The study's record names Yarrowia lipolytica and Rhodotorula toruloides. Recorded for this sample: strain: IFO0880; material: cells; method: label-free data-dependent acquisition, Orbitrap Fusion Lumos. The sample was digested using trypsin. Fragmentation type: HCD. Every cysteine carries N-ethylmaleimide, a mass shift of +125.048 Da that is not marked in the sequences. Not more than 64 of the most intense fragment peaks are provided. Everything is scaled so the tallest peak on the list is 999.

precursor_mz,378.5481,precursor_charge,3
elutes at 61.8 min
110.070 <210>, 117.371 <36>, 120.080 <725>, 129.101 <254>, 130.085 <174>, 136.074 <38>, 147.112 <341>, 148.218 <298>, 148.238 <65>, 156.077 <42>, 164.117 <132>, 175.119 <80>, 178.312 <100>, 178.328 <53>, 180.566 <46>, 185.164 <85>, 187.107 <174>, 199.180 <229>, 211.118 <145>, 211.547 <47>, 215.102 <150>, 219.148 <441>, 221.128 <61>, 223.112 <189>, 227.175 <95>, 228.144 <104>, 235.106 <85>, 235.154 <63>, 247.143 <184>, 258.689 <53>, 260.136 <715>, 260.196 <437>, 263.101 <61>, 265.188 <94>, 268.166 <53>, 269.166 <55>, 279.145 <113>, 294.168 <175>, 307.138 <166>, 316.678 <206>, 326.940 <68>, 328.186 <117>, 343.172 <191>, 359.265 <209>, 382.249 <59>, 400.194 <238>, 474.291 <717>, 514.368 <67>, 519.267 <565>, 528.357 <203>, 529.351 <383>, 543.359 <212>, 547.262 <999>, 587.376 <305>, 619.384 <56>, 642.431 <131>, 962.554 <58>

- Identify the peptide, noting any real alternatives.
  ARDGFLDVLK, very high

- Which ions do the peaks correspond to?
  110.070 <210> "?", 117.371 <36> "?", 120.080 <725> "imm. F", 129.101 <254> "y1-H2O", 130.085 <174> "y1-NH3", 136.074 <38> "?", 147.112 <341> "y1", 148.218 <298> "?", 148.238 <65> "?", 156.077 <42> "?", 164.117 <132> "?", 175.119 <80> "?", 178.312 <100> "?", 178.328 <53> "?", 180.566 <46> "?", 185.164 <85> "?", 187.107 <174> "int(DV-CO)", 199.180 <229> "?", 211.118 <145> "b2-NH3", 211.547 <47> "?", 215.102 <150> "int(DV)", 219.148 <441> "?", 221.128 <61> "?", 223.112 <189> "?", 227.175 <95> "?", 228.144 <104> "b2", 235.106 <85> "?", 235.154 <63> "?", 247.143 <184> "?", 258.689 <53> "?", 260.136 <715> "?", 260.196 <437> "y2", 263.101 <61> "?", 265.188 <94> "?", 268.166 <53> "?", 269.166 <55> "?", 279.145 <113> "?", 294.168 <175> "?", 307.138 <166> "?", 316.678 <206> "?", 326.940 <68> "?", 328.186 <117> "int(LDV)", 343.172 <191> "b3", 359.265 <209> "y3", 382.249 <59> "?", 400.194 <238> "b4", 474.291 <717> "y4", 514.368 <67> "?", 519.267 <565> "a5", 528.357 <203> "?", 529.351 <383> "?", 543.359 <212> "?", 547.262 <999> "b5", 587.376 <305> "y5", 619.384 <56> "?", 642.431 <131> "?", 962.554 <58> "?"

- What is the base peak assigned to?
  Identity of m/z 547.262: b5 - the first 5 residues (ARDGF), charge 1+.

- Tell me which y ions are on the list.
  y1, y2, y3, y4 and y5.

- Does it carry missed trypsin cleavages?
  1, on the C-terminal side of R2.

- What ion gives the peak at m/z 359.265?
  The peak at m/z 359.265 comes from y3, that is, the last 3 residues (VLK), charge 1+.